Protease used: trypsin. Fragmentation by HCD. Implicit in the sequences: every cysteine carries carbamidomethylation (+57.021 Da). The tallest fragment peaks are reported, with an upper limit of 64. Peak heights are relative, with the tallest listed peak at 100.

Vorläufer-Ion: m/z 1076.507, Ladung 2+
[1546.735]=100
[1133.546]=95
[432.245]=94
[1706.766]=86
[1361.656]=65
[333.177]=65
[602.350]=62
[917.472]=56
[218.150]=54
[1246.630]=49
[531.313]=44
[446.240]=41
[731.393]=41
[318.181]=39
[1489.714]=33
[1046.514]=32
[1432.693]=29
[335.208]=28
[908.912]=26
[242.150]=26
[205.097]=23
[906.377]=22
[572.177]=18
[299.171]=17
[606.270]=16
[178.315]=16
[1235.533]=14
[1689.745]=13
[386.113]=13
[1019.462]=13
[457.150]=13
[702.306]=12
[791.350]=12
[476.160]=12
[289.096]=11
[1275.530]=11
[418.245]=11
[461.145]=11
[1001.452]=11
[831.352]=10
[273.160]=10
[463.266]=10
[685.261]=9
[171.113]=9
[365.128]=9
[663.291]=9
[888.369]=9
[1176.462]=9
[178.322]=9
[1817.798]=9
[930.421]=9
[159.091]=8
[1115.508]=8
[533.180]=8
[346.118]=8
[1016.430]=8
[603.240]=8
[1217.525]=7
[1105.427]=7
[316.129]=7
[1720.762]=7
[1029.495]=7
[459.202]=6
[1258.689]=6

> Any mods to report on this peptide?
Nope.

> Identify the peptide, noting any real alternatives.
FGLQCGGADLSEWEAVVDAK (confident)

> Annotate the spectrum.
m/z 218.150: y(2)+
m/z 333.177: y(3)+
m/z 432.245: y(4)+
m/z 531.313: y(5)+
m/z 602.350: y(6)+
m/z 731.393: y(7)+
m/z 917.472: y(8)+
m/z 1046.514: y(9)+
m/z 1133.546: y(10)+
m/z 1246.630: y(11)+
m/z 1361.656: y(12)+
m/z 1432.693: y(13)+
m/z 1489.714: y(14)+
m/z 1546.735: y(15)+
m/z 1706.766: y(16)+
m/z 205.097: b(2)+
m/z 318.181: b(3)+
m/z 446.240: b(4)+
m/z 606.270: b(5)+
m/z 663.291: b(6)+
m/z 791.350: b(8)+
m/z 906.377: b(9)+
m/z 1019.462: b(10)+
m/z 1235.533: b(12)+
m/z 1720.762: b(16)+
m/z 1029.495: y(9)-NH3+
m/z 1689.745: y(16)-NH3+
m/z 1817.798: y(17)-NH3+
m/z 908.912: y(17)-H2O++
m/z 702.306: b(7)-H2O+
m/z 888.369: b(9)-H2O+
m/z 1001.452: b(10)-H2O+
m/z 1217.525: b(12)-H2O+
m/z 418.245: a(4)+
m/z 171.113: internal-GL
m/z 242.150: internal-LQ
m/z 289.096: internal-QC
m/z 299.171: internal-GLQ
m/z 316.129: internal-EW
m/z 346.118: internal-QCG
m/z 459.202: internal-GLQC
m/z 159.091: immonium W

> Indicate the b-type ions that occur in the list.
b2, b3, b4, b5, b6, b8, b9, b10, b12 and b16.

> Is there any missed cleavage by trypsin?
No.

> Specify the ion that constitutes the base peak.
That's y(15)+ at m/z 1546.735, in other words the last 15 residues (GGADLSEWEAVVDAK), charge 1+.

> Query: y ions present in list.
y2, y3, y4, y5, y6, y7, y8, y9, y10, y11, y12, y13, y14, y15 and y16.